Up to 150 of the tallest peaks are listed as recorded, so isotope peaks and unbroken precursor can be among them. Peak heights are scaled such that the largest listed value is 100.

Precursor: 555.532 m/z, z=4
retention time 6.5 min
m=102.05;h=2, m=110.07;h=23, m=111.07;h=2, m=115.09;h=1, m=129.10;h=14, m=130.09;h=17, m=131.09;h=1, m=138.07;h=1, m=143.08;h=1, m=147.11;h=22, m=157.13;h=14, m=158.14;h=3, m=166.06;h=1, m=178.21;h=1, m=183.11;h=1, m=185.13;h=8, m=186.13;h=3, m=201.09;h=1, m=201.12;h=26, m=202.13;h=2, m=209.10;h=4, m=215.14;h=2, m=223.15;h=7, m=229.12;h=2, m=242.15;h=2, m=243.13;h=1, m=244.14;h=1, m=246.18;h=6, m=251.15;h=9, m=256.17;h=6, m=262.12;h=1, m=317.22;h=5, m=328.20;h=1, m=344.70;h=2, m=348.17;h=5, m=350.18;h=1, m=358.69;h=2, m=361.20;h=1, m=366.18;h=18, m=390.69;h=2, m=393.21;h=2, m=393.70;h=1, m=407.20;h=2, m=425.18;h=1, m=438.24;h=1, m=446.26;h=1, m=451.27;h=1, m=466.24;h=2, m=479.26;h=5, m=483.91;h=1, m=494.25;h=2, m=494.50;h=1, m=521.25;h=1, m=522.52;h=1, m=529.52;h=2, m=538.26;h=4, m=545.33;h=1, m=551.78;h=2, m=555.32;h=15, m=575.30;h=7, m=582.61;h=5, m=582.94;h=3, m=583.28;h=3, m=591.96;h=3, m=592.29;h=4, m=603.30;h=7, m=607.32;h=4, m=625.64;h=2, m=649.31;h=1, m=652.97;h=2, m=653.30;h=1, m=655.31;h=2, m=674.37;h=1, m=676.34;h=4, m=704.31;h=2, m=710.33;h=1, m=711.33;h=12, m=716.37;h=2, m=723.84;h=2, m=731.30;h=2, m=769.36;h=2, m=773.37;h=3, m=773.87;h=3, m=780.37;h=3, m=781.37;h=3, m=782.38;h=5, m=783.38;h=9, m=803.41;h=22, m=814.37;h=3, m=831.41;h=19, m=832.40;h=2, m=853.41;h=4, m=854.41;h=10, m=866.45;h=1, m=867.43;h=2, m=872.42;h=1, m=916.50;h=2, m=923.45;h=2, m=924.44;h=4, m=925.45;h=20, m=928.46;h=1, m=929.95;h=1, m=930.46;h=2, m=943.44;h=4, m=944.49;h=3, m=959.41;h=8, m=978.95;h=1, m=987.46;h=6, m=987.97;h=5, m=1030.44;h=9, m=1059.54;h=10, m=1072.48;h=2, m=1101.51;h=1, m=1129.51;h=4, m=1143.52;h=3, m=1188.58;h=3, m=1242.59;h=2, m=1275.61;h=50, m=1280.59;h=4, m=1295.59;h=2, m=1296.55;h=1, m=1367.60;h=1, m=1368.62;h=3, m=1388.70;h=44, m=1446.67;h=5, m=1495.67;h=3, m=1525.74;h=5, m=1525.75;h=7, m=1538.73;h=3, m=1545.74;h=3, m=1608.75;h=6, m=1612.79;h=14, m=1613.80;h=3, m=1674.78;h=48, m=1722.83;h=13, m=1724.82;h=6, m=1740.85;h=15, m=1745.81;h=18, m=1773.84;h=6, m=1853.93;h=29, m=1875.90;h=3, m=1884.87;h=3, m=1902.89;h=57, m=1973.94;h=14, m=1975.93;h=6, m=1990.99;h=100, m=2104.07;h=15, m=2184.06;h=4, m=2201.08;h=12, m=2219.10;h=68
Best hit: DLHIQSHISENRDEVEAVK, 99%
Modifications: none
Calculated mass: 2218.0978 Da
Order taken from the database: N11-D13
Explained peaks: 147.11 y1, 246.18 y2, 317.22 y3, 446.26 y4, 545.33 y5, 674.37 y6, 1059.54 y9, 1188.58 y10, 1275.61 y11, 1388.70 y12, 1525.75 y13, 1612.79 y14, 1740.85 y15, 1853.93 y16, 1990.99 y17, 2104.07 y18, 229.12 b2, 366.18 b3, 479.26 b4, 607.32 b5, 831.41 b7, 944.49 b8, 1545.74 b13, 773.37 b13^2+, 1674.78 b14, 1773.84 b15, 591.96 b15^3+, 1902.89 b16, 1973.94 b17, 987.46 b17^2+, 129.10 y1-18, 130.09 y1-17, 1722.83 y15-18, 348.17 b3-18, 676.34 b6-18, 407.20 b7-18^2+, 1884.87 b16-18, 943.44 b16-17^2+, 978.95 b17-17^2+, 201.12 a2, 803.41 a7, 916.50 a8, 2219.10 precursor, 223.15 LH-28 internal, 242.15 IQ internal, 251.15 LH internal, 466.24 HIQS internal, 102.05 E immonium, 110.07 H immonium, 111.07 H immonium 13C, 131.09 y1-17 13C, 202.13 a2 13C, 987.97 b17^2+ 13C, 1613.80 y14 13C

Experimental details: The sample: material: cells. The protein sample was treated with trypsin for digestion. The measurements were made on Orbitrap Fusion Lumos.